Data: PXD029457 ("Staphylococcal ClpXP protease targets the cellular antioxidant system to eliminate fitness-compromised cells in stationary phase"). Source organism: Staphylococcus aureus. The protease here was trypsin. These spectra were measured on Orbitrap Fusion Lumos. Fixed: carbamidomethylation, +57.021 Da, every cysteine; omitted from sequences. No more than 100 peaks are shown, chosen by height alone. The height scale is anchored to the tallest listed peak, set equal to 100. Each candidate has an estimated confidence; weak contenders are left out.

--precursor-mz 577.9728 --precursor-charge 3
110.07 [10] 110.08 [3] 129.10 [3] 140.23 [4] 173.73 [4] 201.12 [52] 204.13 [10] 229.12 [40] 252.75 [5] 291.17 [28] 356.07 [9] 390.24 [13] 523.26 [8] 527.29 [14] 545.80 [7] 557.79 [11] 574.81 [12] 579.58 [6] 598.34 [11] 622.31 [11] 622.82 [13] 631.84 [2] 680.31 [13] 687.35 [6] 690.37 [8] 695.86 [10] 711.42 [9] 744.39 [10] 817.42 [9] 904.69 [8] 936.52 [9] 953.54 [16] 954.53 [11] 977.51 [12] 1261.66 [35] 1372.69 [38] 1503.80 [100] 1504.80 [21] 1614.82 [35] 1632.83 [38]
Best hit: VELENGHEILAHVSGK
Posterior probability: 99%
Lower-ranked matches: none
Modified residues: none
Formula: C75H122N22O25
Precursor error: +0.8 ppm
Intensity explained: 78%
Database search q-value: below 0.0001
Neutral mass: 1730.897 Da
Residues whose order the peaks leave open: N5-G6, E8-I9, G15-K16
Ions assigned:
| m/z | ion |
|---|---|
| 204.13 | y2 |
| 291.17 | y3 |
| 390.24 | y4 |
| 527.29 | y5 |
| 598.34 | y6 |
| 711.42 | y7 |
| 953.54 | y9 |
| 545.80 | y10²⁺ |
| 1261.66 | y12 |
| 695.86 | y13²⁺ |
| 1503.80 | y14 |
| 1632.83 | y15 |
| 229.12 | b2 |
| 129.10 | y1-H2O |
| 936.52 | y9-NH3 |
| 622.82 | y12-NH3²⁺ |
| 1372.69 | y13-H2O |
| 687.35 | y13-NH3²⁺ |
| 1614.82 | y15-H2O |
| 201.12 | a2 |
| 110.07 | Imm-H |
| 1504.80 | y14 iso1 |